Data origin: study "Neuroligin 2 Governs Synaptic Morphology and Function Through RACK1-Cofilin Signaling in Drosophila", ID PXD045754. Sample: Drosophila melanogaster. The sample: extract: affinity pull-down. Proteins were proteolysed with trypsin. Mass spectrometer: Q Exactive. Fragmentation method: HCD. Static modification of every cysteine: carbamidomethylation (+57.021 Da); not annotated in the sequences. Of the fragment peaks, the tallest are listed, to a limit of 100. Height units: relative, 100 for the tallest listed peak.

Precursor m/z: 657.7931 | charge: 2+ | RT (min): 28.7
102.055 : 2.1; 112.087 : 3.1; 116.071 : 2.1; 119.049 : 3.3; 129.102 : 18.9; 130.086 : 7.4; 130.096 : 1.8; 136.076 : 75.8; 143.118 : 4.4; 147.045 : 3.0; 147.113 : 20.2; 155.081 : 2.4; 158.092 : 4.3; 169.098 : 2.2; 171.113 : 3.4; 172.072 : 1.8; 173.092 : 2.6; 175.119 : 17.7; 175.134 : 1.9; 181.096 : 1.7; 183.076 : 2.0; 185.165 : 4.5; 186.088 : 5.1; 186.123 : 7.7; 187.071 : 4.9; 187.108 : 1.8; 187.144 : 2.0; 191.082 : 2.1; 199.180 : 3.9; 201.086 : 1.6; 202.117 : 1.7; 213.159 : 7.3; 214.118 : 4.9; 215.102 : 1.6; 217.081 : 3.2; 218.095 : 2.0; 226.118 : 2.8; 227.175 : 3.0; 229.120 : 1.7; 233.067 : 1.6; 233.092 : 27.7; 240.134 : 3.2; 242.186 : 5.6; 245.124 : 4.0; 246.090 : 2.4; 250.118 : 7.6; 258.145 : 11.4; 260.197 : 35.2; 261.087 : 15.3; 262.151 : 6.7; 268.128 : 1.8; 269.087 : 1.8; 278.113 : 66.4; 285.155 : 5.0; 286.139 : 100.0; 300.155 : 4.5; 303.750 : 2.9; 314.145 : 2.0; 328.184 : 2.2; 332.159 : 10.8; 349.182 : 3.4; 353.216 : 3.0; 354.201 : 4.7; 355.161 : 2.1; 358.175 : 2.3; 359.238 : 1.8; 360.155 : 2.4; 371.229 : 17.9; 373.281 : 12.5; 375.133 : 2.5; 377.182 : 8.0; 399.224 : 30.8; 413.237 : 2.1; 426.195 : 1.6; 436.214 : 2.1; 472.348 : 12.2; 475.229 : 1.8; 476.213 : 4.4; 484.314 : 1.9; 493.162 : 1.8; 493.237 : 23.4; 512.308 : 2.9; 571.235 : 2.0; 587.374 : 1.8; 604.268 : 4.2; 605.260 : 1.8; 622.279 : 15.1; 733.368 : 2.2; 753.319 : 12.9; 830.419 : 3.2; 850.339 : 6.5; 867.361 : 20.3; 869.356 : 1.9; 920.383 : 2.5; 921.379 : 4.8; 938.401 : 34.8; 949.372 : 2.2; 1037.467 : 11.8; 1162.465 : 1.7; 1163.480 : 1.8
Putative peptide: YNVANMEGSSSR
Certainty: 99%
Not ruled out: none found
Molecular formula: C52H83N17O21S
Theoretical neutral mass: 1313.5670 Da
Share of listed intensity explained: 50%
Bonds covered: 10 of 11
Source protein: Purine-rich binding protein-alpha, isoform B (Pur-alpha, Q9V4D9)
Observed mass: 1313.572 Da
Peaks accounted for: 102.055 is imm(E); 112.087 is imm(R-NH3); 136.076 is imm(Y); 143.118 is internal VA-CO; 158.092 is y_1-NH3; 171.113 is internal VA; 175.119 is y_1; 186.088 is internal AN; 186.123 is internal NV-CO; 187.071 is internal EG; 214.118 is internal NV; 218.095 is internal NM-CO; 245.124 is y_2-NH3; 246.090 is internal NM; 250.118 is a_2; 261.087 is b_2-NH3; 262.151 is y_2; 278.113 is b_2; 285.155 is internal NVA; 332.159 is y_3-NH3; 349.182 is y_3; 360.155 is b_3-NH3; 375.133 is internal NME; 377.182 is b_3; 436.214 is y_4; 475.229 is y_5-H2O; 476.213 is y_5-NH3; 493.237 is y_5; 604.268 is y_6-H2O; 622.279 is y_6; 753.319 is y_7; 850.339 is y_8-NH3; 867.361 is y_8; 920.383 is y_9-H2O; 921.379 is y_9-NH3; 938.401 is y_9; 949.372 is b_9-NH3; 1037.467 is y_10